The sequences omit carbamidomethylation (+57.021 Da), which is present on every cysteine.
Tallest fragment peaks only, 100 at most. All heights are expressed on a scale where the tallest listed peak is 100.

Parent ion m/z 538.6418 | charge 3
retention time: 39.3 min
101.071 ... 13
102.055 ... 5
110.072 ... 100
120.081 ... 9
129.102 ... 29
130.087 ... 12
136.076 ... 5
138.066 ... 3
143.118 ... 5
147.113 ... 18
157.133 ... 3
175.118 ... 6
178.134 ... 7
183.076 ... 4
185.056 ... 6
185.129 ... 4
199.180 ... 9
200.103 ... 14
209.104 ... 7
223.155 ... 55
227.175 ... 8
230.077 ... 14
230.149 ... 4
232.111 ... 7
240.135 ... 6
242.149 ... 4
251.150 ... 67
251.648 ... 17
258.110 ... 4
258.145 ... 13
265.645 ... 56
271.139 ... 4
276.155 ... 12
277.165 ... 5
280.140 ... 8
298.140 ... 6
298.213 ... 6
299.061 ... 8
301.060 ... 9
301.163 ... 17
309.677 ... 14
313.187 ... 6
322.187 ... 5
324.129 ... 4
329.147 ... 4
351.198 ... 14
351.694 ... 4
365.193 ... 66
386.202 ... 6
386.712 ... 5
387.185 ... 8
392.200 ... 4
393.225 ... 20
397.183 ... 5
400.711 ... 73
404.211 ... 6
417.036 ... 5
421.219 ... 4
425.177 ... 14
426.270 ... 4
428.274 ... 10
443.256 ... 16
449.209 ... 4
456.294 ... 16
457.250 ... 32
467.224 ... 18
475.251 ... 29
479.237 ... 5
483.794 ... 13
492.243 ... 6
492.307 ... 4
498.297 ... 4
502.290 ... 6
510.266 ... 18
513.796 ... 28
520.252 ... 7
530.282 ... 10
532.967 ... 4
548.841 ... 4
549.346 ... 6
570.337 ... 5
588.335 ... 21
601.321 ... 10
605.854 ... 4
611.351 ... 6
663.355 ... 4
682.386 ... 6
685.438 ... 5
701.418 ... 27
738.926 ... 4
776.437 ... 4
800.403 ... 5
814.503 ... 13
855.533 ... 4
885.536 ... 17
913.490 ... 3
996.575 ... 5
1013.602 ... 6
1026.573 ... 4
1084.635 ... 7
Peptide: HIAAHAQAILIAQEK 0.99
Modified residues: none
Calculated monoisotopic mass: 1612.9049 Da
Mass error: -0.8 ppm
Matched intensity: 73%
Bonds covered: 14 of 14
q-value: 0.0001
Source protein: Hyaluronan mediated motility receptor (Hmmr, Q00547)
Residues: 430-444
Protein's organism: Mus musculus
Observed mass: 1612.904 Da
Peak annotations: 110.072 -> H immonium, 400.711 -> b_8(2+), 251.150 -> b_2, 365.193 -> b_7(2+), 265.645 -> b_5(2+), 223.155 -> a_2, 457.250 -> b_9(2+), 475.251 -> y_4, 129.102 -> y_1-18, 513.796 -> b_10(2+), 701.418 -> y_6, 588.335 -> y_5, 393.225 -> b_4, 147.113 -> y_1, 301.163 -> b_6(2+), 885.536 -> y_8, 200.103 -> AQ internal, 814.503 -> y_7, 258.145 -> y_2-18, 101.071 -> Q immonium, 276.155 -> y_2, 130.087 -> y_1-17, 601.321 -> b_6, 530.282 -> b_5, 199.180 -> IL-28 internal, 280.140 -> AAH internal, 387.185 -> y_3-17, 227.175 -> IL internal, 1084.635 -> y_10, 209.104 -> AH internal, 386.202 -> y_3-18, 404.211 -> y_3, 682.386 -> y_13(2+), 313.187 -> QAI internal, 1013.602 -> y_9, 502.290 -> a_5, 298.213 -> AIL internal, 611.351 -> y_11(2+), 102.055 -> E immonium, 996.575 -> y_9-17, 570.337 -> b_11(2+), 322.187 -> b_3, 329.147 -> AQE internal, 498.297 -> y_9-18(2+), 271.139 -> AQA internal, 258.110 -> QE internal, 185.129 -> IA internal, 392.200 -> b_8-17(2+), 532.967 -> parent-17(3+), 738.926 -> y_14(2+), 426.270 -> QAIL internal, 605.854 -> b_12(2+), 157.133 -> IA-28 internal, 913.490 -> b_9

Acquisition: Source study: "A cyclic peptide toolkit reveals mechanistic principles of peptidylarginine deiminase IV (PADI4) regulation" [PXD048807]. In terms of species, the sample is from Mus musculus. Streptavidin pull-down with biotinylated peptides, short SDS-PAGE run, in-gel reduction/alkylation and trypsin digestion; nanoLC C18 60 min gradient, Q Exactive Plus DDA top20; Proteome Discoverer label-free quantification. Conditions of this sample: strain: E14 mouse embryonic stem cells; material: cell lysate; genotype: stable expression of human PADI4; extract: cyclic peptide pull-down. The peptides come from proteins digested with trypsin. The peptide ions were fragmented by HCD.